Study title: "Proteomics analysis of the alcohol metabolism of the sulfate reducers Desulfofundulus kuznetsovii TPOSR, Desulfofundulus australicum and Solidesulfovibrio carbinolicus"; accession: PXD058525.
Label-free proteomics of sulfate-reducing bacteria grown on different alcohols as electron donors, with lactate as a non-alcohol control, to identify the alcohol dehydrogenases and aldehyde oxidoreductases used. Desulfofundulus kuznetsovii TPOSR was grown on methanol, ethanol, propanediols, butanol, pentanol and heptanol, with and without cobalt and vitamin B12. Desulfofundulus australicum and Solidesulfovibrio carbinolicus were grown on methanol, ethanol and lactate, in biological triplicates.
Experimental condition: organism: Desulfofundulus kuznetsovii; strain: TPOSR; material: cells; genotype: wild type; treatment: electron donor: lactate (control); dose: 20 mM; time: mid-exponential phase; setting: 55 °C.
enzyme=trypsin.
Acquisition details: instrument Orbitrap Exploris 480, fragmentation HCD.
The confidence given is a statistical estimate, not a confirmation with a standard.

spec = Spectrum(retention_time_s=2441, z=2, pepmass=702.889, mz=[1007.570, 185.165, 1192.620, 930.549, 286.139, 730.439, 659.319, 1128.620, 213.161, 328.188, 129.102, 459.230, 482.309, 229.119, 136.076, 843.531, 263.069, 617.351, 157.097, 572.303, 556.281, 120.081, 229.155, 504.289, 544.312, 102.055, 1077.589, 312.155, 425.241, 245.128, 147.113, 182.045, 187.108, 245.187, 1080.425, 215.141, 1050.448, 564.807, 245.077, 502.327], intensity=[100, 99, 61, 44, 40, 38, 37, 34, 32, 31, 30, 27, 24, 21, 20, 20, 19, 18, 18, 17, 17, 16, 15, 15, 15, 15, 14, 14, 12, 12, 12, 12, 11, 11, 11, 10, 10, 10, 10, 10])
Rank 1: VIDM(ox)SLLDEIIK 99%
PTMs: oxidation on M4 | Chemical formula: C62H109N13O21S | Explained intensity: 46% | Observed mass: 1403.763 Da | Cleavage: one end was not made by the enzyme
Fragment annotation: 185.165 a2, 1192.620 y10, 930.549 y8, 730.439 y6, 1128.620 y10-CH4SO, 213.161 b2, 328.188 b3, 129.102 y1-H2O, 843.531 y7, 617.351 y5, 102.055 E immonium, 1077.589 y9, 147.113 y1, 502.327 y4